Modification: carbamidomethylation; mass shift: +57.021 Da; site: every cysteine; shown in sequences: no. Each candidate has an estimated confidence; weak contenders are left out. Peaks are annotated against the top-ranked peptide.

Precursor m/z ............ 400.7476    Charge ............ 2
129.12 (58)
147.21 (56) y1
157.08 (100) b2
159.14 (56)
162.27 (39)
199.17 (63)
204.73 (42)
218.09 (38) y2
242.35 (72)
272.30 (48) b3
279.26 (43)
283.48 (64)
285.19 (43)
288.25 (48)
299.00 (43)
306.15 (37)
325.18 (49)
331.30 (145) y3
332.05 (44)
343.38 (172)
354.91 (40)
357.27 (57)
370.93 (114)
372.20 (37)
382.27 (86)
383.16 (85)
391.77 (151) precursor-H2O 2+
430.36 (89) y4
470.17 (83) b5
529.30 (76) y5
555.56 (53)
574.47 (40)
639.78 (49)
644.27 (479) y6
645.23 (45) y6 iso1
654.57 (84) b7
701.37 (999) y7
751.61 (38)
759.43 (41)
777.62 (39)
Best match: VGDVVLAK 0.99
PTMs: none
Explained intensity: 61%
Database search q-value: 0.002
Protein's organism: Serendipita vermifera
Measured neutral mass: 799.481 Da
Order not fixed by the main ion series: none

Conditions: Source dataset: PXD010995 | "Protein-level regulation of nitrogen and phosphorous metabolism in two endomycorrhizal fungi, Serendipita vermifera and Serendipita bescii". The sample was obtained from Serendipita vermifera MAFF 305830. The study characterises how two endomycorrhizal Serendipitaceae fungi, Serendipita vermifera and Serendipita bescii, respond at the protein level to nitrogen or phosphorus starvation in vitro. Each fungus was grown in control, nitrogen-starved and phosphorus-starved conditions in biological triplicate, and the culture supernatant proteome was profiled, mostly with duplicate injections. Fungal material lysed in SDS buffer, proteins TCA-precipitated, denatured, reduced and trypsin-digested; peptides analysed by two-dimensional LC-MS/MS on an LTQ Orbitrap. Protease used: trypsin. The fragment scans are low resolution (about ±0.5 m/z).